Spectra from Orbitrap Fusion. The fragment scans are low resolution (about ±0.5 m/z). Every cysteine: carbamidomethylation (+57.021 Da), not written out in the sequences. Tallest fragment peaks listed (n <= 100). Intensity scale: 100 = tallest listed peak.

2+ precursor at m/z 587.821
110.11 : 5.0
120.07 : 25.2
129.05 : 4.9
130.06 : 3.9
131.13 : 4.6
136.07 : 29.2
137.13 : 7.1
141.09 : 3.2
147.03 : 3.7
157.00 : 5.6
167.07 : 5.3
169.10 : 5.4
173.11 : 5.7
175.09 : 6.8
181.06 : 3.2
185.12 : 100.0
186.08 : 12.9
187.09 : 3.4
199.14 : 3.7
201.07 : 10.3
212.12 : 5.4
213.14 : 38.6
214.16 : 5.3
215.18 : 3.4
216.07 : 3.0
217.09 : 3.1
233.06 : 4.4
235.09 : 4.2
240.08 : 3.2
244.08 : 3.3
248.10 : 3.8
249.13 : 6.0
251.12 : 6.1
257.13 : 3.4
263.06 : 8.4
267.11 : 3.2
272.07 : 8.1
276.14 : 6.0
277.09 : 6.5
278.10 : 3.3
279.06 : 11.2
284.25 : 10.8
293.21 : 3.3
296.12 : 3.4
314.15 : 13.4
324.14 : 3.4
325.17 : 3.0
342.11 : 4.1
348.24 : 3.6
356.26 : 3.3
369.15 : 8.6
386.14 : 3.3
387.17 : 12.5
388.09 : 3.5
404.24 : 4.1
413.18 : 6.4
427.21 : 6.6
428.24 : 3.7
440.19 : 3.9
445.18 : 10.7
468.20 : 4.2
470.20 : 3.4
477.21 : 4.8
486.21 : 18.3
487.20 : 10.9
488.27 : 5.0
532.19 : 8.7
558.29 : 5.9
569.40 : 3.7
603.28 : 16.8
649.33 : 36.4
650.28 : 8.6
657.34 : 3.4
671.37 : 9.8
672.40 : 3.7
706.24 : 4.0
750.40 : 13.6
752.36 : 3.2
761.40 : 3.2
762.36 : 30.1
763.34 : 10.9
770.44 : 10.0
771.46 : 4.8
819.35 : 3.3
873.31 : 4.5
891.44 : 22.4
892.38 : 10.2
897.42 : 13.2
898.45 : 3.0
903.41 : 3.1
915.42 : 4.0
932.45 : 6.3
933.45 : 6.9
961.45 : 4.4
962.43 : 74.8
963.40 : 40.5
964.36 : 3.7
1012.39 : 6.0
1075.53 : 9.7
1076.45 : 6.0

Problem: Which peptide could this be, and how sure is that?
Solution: VLAELYVSDR[+10.0083] (0.99)

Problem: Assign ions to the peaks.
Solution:
mz,ion
136.07,imm Y
167.07,y1-H2O
185.12,y1 or a2
213.14,b2
284.25,b3
369.15,y3-H2O
387.17,y3
388.09,y3 M+1
413.18,b4
468.20,y4-H2O
486.21,y4
649.33,y5
650.28,y5 M+1
671.37,b6-H2O
672.40,b6-H2O M+1
762.36,y6
763.34,y6 M+1
770.44,b7-H2O
771.46,b7-H2O M+1
891.44,y7
892.38,y7 M+1
962.43,y8
963.40,y8 M+1
1075.53,y9
1076.45,y9 M+1

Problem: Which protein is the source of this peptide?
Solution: Asparagine--tRNA ligase, cytoplasmic (NARS1, O43776), residues 2 to 11.

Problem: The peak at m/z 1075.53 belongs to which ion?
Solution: For m/z 1075.53, the assignment is y9: the last 9 residues (LAELYVSDR), charge 1+.